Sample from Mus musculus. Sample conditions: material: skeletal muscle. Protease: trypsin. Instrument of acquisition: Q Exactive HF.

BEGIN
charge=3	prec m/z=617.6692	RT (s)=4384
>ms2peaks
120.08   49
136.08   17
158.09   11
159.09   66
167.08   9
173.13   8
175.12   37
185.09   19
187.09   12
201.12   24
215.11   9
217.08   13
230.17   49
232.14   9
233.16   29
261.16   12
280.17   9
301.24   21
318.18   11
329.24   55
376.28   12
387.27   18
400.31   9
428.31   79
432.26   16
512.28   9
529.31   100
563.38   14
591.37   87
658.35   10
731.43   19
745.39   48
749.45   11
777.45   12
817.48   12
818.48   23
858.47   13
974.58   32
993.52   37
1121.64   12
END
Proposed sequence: (tmt)-VVYWTDISEPSIGR
Probability correct: 99%
Molecular formula: C82[13C]4H132N19[15N]O25; Precursor mass error: +4.4 ppm; Matched intensity: 76%; Backbone bonds with an ion: 11 of 13; Order not shown by the fragments: T5-D6, S11-I12
What each peak is: Y immonium (136.08), y1-NH3 (158.09), W immonium (159.09), int. PS-H2O (167.08), int. IS-CO (173.13), y1 (175.12), int. PS (185.09), int. IS (201.12), y2-NH3 (215.11), int. TD (217.08), cleaved tag (230.17), y2 (232.14), a1 (301.24), b1 (329.24), a2 (400.31), b2 (428.31), y4 (432.26), y5-NH3 (512.28), y5 (529.31), a3 (563.38), b3 (591.37), y6 (658.35), y7 (745.39), a4 (749.45), b4 (777.45), y8 (858.47), b6 (993.52)